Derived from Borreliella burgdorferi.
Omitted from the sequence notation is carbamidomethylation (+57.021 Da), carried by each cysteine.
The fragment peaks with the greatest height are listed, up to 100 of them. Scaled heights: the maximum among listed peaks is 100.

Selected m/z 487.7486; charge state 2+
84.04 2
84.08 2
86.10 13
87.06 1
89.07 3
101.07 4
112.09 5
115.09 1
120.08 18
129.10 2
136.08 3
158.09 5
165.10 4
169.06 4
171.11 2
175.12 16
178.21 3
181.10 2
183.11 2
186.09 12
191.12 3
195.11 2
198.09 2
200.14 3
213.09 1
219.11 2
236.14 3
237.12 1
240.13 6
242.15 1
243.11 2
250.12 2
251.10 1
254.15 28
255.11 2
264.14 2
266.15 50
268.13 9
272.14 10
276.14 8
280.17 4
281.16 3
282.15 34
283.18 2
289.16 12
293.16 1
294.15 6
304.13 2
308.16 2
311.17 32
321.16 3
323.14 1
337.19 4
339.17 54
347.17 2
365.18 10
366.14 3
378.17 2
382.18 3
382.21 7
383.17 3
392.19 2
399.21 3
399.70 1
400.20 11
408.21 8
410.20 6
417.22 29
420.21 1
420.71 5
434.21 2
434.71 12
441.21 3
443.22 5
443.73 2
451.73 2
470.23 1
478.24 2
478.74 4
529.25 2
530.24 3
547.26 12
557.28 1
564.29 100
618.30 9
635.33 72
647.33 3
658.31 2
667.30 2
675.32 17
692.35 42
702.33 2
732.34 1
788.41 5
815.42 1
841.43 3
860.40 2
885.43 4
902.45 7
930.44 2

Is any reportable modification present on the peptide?
Yes, it is modified: acetylation on the N-terminus and cyclisation to pyroglutamate on E1.

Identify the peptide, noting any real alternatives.
(ac)-E(pyro)TRFQNR
Confidence in the match: 0.90

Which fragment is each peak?
y4 at 564.29 | y3 at 417.22 | imm F at 120.08 | y1 at 175.12 | y4-NH3 at 547.26 | y2 at 289.16 | y3-NH3 at 400.20 | y2-NH3 at 272.14 | imm R-NH3 at 112.09 | y1-NH3 at 158.09 | imm Q at 101.07 | prec-H2O²⁺ at 478.74 | y3-H2O at 399.21 | imm Q-NH3 at 84.04 | imm N at 87.06

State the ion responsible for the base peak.
The peak at m/z 564.29 is the ion y4, which here means the last 4 residues (FQNR), charge 1+.